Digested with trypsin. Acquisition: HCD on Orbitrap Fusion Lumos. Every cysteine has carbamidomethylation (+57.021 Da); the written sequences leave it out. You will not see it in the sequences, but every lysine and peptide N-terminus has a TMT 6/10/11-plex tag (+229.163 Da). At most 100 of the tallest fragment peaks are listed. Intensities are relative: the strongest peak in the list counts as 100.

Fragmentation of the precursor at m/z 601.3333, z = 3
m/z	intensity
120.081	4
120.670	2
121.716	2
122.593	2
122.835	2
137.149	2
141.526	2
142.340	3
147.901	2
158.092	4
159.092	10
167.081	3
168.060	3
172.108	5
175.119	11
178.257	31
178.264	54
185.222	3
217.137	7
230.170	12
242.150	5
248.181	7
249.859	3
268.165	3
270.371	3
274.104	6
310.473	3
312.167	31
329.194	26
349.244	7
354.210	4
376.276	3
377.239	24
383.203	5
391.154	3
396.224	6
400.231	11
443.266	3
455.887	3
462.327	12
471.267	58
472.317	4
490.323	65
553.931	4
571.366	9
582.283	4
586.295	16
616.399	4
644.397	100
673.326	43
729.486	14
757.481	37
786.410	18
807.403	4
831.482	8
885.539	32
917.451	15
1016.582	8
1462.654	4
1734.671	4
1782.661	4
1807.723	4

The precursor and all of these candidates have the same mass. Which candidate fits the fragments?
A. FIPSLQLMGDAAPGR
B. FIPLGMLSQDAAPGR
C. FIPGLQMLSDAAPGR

Best fit: C

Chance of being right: 99%
Ions assigned: y1+ = 175.119, y3+ = 329.194, y4+ = 400.231, y5+ = 471.267, y6+ = 586.295, y7+ = 673.326, y8+ = 786.410, y9+ = 917.451, b1+ = 377.239, b2+ = 490.323, b4+ = 644.397, b5+ = 757.481, b6+ = 885.539, b7+ = 1016.582, y1-NH3+ = 158.092, y3-NH3+ = 312.167, y4-NH3+ = 383.203, b2-H2O+ = 472.317, a1+ = 349.244, a2+ = 462.327, a4+ = 616.399, a5+ = 729.486, int LQ = 242.150, int IPG = 268.165, int SDA = 274.104, int PGLQ = 396.224, immonium F = 120.081, whole tag = 230.170